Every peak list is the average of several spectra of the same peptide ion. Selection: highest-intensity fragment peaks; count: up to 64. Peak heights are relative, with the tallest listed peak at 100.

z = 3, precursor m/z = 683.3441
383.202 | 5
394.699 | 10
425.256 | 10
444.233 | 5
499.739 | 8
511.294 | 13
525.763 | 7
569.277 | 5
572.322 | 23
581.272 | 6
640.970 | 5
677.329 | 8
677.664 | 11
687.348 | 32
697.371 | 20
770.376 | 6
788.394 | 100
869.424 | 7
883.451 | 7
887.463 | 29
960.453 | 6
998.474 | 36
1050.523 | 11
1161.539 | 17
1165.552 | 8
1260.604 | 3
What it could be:
1) KPWVWWDYVTDFHIR (prob. 99%)
Elemental formula: C102H134N24O22
Calculated monoisotopic mass: 2047.0105 Da
Share of listed intensity explained: 97%
Peak annotations:
m/z 788.394: y6
m/z 998.474: b7
m/z 687.348: y5
m/z 887.463: y7
m/z 572.322: y4
m/z 697.371: b5
m/z 1161.539: b8
m/z 511.294: b4
m/z 1050.523: y8
m/z 677.664: p-NH3+++
m/z 425.256: y3
m/z 394.699: y6++
m/z 499.739: b7++
m/z 677.329: p-H2O+++
m/z 1165.552: y9
m/z 883.451: b6
m/z 525.763: y8++
m/z 960.453: y14++
m/z 581.272: b8++
m/z 770.376: y6-H2O
m/z 444.233: y7++
m/z 569.277: internal-PWVW
m/z 383.202: internal-PWV
m/z 1260.604: b9

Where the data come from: The sample analysed here came from Zea mays. The fragments were produced by CID.